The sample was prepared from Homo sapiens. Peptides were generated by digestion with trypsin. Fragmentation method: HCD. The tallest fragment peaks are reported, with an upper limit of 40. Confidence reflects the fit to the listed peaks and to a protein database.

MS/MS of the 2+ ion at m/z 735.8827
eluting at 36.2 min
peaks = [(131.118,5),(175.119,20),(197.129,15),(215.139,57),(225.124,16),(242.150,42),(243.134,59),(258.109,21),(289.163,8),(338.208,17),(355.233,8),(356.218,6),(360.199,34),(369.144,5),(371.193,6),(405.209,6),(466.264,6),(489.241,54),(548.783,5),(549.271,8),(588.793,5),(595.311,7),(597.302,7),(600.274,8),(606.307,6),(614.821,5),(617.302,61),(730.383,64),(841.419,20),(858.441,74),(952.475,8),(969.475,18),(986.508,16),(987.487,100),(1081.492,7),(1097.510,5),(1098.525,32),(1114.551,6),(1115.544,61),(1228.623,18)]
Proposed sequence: ELLQQ[Deamidated]QLQEANR (high)
Cleavages seen: 10 of 11
Protein match: GA-binding protein subunit beta-2 (GABPB2, Q8TAK5)
Precursor neutral mass: 1469.751 Da
Fragment matches:
175.119 y1
215.139 a2
225.124 b2-18
242.150 int LQ
243.134 b2
258.109 int QQ[Deamidated]
289.163 y2
338.208 b3-18
355.233 int LLQ
356.218 b3
360.199 y3
371.193 int LQQ[Deamidated]
466.264 b4-18
489.241 y4
549.271 y9-18^2
595.311 b5-18
600.274 y5-17
606.307 y10-17^2
614.821 y10^2
617.302 y5
730.383 y6
841.419 y7-17
858.441 y7
969.475 y8-18
987.487 y8
1098.525 y9-17
1115.544 y9
1228.623 y10